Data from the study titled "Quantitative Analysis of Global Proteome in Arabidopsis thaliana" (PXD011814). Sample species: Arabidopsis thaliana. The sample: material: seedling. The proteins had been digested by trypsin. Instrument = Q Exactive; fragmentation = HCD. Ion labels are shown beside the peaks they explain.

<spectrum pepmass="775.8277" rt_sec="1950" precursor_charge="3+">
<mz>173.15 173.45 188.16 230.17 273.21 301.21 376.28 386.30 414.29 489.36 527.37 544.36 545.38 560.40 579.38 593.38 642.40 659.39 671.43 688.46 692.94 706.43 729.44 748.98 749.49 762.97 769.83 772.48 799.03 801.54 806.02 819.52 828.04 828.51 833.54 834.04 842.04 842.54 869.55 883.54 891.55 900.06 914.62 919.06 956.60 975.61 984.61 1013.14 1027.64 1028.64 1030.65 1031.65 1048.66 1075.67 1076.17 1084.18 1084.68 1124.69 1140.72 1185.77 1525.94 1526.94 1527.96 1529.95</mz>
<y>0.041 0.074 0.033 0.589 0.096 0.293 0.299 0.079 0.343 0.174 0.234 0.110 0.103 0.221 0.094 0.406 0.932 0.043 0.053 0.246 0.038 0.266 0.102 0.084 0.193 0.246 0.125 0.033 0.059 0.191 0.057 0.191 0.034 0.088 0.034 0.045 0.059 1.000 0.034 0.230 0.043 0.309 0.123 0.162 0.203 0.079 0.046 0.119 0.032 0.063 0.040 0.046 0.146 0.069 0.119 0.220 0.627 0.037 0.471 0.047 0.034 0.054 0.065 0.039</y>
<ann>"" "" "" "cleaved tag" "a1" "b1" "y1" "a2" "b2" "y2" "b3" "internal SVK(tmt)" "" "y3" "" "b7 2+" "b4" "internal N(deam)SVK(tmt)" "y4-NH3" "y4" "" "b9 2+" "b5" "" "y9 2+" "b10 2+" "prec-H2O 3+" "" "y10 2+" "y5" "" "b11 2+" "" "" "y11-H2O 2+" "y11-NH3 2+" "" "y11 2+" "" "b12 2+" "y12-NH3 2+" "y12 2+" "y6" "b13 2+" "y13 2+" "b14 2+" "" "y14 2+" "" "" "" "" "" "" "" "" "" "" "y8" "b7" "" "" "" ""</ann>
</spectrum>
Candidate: (tmt)-AILN(deam)SVK(tmt)PELLQALK(tmt) (prob. 0.99)
Chemical formula: C99[13C]12H192N21[15N]3O28; Cleavages seen: 13 of 14; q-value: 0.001; Protein match: ATP synthase subunit alpha, mitochondrial (ATPA, P92549); Residues: 470-484; Measured neutral mass: 2324.461 Da